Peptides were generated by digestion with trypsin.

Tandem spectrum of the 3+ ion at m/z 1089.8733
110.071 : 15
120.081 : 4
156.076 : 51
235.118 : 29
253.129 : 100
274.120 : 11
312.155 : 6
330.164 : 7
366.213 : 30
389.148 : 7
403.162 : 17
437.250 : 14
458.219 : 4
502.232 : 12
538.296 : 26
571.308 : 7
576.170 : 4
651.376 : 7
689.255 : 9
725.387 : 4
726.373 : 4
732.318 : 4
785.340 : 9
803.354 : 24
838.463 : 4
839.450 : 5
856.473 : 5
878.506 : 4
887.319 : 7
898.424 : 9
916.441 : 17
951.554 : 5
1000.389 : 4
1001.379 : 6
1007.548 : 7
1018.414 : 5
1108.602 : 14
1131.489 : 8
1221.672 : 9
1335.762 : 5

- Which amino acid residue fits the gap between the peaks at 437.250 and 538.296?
  The step is 101.046; threonine (T) has residue mass 101.048 and matches it.

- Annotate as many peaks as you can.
  156.076 y1; 253.129 y2; 366.213 y3; 437.250 y4; 538.296 y5; 651.376 y6; 878.506 y8; 1007.548 y9; 1108.602 y10; 1221.672 y11; 274.120 b2; 403.162 b3; 502.232 b4; 732.318 b6; 803.354 b7; 916.441 b8; 235.118 y2-H2O; 785.340 b7-H2O; 898.424 b8-H2O; 312.155 int EVT-H2O; 330.164 int EVT; 389.148 int C(cam)EV; 458.219 int LTEN; 110.071 immonium H

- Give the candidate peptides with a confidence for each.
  {"LC(cam)EVTEAIGDC(cam)ENLSELILTENLLTALPH": 0.99}

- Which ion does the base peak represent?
  At m/z 253.129: y2, corresponding to the last 2 residues (PH), charge 1+.

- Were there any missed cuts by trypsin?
  No.

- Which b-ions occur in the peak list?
  b2, b3, b4, b6, b7 and b8.